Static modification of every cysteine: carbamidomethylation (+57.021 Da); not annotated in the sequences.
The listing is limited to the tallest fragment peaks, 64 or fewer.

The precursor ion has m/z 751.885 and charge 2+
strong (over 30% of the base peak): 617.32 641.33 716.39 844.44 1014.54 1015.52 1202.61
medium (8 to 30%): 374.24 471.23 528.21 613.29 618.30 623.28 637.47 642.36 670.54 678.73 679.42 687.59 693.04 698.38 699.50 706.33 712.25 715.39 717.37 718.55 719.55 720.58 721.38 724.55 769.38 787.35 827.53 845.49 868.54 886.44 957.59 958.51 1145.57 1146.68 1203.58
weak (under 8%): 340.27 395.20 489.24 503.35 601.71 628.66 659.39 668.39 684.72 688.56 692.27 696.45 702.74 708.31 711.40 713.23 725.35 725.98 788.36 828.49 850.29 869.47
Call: AGTAGMGLQVNENIK - 99%
Modifications: none
Calculated monoisotopic mass: 1501.7559 Da
Bond coverage: 10 of 14
Labelled peaks: y3 at 374.24 | y4 at 503.35 | y5 at 617.32 | y6 at 716.39 | y7 at 844.44 | y8 at 957.59 | y9 at 1014.54 | y10 at 1145.57 | y11 at 1202.61 | y11++ at 601.71 | y12++ at 637.47 | b6 at 489.24 | b8 at 659.39 | b9 at 787.35 | b10 at 886.44 | y6-H2O at 698.38 | b5-H2O at 340.27 | b6-H2O at 471.23 | b7-H2O at 528.21 | b8-H2O at 641.33 | b9-H2O at 769.38 | y5 iso1 at 618.30 | b8-H2O iso1 at 642.36 | y6 iso1 at 717.37 | b9 iso1 at 788.36 | y7 iso1 at 845.49 | y8 iso1 at 958.51 | y9 iso1 at 1015.52 | y10 iso1 at 1146.68 | y11 iso1 at 1203.58

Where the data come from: The sample comes from Trypanosoma cruzi Dm28c. Affinity-purified proteins were run into 4–12% NuPAGE gel, silver-stained, excised and digested in-gel with trypsin; peptides were analysed by nano LC-MS/MS on C18 with an Orbitrap (data-dependent CID). Proteins were subjected to digestion with trypsin. Spectra from LTQ Orbitrap XL ETD. The fragment scans are low resolution (about ±0.5 m/z).